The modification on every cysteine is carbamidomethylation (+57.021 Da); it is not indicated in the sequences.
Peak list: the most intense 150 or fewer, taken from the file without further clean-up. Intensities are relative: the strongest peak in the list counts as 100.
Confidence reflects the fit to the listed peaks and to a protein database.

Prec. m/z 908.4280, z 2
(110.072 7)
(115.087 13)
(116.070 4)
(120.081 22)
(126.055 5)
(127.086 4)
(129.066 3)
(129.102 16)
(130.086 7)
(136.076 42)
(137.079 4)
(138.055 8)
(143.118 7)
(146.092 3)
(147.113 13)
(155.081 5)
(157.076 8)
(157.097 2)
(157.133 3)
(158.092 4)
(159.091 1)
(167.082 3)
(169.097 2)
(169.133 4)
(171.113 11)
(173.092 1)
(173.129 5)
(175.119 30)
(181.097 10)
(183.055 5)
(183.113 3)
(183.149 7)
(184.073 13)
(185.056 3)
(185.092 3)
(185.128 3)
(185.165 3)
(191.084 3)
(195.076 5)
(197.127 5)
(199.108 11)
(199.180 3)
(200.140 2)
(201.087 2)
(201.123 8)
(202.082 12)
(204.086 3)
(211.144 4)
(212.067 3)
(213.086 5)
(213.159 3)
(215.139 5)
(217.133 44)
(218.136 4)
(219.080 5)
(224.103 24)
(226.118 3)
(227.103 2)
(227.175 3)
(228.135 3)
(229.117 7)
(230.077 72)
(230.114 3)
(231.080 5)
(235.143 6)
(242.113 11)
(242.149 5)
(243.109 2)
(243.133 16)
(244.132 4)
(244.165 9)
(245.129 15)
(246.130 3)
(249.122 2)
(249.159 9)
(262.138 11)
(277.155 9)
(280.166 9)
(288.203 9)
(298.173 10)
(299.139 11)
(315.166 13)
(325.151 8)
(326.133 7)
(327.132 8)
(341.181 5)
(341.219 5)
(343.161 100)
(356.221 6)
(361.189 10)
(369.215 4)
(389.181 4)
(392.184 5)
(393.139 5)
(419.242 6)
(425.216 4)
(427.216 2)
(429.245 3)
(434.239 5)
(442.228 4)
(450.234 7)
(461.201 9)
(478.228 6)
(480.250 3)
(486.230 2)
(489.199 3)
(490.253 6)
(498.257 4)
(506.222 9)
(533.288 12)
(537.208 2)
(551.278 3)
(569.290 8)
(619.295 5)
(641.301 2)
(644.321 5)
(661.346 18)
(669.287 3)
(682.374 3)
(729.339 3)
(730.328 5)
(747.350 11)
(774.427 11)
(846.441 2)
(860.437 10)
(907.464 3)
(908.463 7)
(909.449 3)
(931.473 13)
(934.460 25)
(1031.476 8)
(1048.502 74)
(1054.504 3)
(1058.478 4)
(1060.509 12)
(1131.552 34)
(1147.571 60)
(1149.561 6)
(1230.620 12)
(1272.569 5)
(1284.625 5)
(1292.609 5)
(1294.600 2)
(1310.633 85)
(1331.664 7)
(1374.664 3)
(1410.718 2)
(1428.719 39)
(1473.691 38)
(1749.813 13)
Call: NDLYYVNCIQNMLR, almost certain, 99%
Error: -1.6 ppm
Share of listed intensity explained: 49%
Backbone bonds with an ion: 12 of 13
Precursor neutral mass: 1814.841 Da
Assigned peaks:
136.076,imm(Y)
137.079,imm(Y) 13C
158.092,y1-NH3
175.119,y1
201.123,int DL-CO
202.082,a2
212.067,b2-H2O
229.117,int DL
230.077,b2
231.080,b2 13C
242.149,int IQ
243.109,int QN
249.159,int LY-CO
277.155,int LY
288.203,y2
299.139,int YY-CO
315.166,a3
325.151,b3-H2O
326.133,b3-NH3
327.132,int YY
343.161,b3
392.184,int DLY
419.242,y3
478.228,a4
489.199,b4-NH3
506.222,b4
533.288,y4
537.208,int YVNC
644.321,y5-NH3
661.346,y5
669.287,b5
774.427,y6
934.460,y7
1031.476,y8-NH3
1048.502,y8
1147.571,y9
1310.633,y10
1473.691,y11

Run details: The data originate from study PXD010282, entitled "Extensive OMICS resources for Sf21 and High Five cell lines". The study's record names Spodoptera frugiperda and Trichoplusia ni. Sample details: strain: Sf21; material: cells; extract: tryptic peptides, high pH reversed-phase prefractionated; method: MaxQuant Andromeda peak list, HCD FTMS. Peptides were generated by digestion with trypsin. The software merged each recognised isotope cluster into one peak at charge 1.